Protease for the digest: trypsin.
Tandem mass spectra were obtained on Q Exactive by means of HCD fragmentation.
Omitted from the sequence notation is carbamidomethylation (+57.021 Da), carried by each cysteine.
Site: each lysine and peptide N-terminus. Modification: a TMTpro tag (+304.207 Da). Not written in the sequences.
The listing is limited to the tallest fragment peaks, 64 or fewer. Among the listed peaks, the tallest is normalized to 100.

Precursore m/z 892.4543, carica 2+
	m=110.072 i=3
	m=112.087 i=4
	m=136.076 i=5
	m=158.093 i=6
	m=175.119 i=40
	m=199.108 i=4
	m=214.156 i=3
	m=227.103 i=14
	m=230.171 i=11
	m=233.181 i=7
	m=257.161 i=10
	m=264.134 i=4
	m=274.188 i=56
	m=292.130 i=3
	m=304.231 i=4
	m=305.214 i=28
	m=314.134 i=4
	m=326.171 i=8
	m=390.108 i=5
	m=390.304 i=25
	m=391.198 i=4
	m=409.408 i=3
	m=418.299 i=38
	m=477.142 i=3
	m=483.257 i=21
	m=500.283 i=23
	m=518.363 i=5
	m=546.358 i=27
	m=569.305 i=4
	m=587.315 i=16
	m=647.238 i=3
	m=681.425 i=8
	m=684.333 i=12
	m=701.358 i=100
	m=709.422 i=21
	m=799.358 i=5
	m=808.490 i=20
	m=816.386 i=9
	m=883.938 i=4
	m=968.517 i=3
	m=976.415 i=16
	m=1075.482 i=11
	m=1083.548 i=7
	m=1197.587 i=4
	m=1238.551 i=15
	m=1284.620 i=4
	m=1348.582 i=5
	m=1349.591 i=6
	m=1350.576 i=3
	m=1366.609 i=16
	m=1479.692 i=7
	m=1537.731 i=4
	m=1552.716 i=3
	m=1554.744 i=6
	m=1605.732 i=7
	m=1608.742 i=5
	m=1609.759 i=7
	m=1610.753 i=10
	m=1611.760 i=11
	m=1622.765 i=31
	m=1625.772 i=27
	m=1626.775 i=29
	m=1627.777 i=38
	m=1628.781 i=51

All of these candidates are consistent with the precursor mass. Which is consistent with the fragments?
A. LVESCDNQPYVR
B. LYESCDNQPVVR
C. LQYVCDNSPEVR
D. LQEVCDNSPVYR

Select C (LQYVCDNSPEVR). Matches (b and y ions) = 5 for A, 5 for B, 18 for C and 6 for D.

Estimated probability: 99%
Annotated peaks: 112.09 [Imm-R-NH3], 136.08 [Imm-Y], 158.09 [y1-NH3+], 175.12 [y1+], 199.11 [int PE-CO], 227.10 [int PE], 257.16 [y2-NH3+], 264.13 [int QY-CO], 274.19 [y2+], 292.13 [int QY], 305.21 [intact tag], 314.13 [int SPE], 326.17 [int PEV], 390.11 [int CDN], 390.30 [a1+], 391.20 [int QYV], 418.30 [b1+], 477.14 [int CDNS], 483.26 [y4-NH3+], 500.28 [y4+], 518.36 [a2+], 546.36 [b2+], 569.31 [y5-H2O+], 587.32 [y5+], 681.43 [a3+], 684.33 [y6-NH3+], 701.36 [y6+], 709.42 [b3+], 799.36 [y7-NH3+], 808.49 [b4+], 816.39 [y7+], 883.94 [precursor-NH3++], 968.52 [b5+], 976.42 [y8+], 1075.48 [y9+], 1083.55 [b6+], 1197.59 [b7+], 1238.55 [y10+], 1284.62 [b8+], 1349.59 [y11-NH3+], 1366.61 [y11+]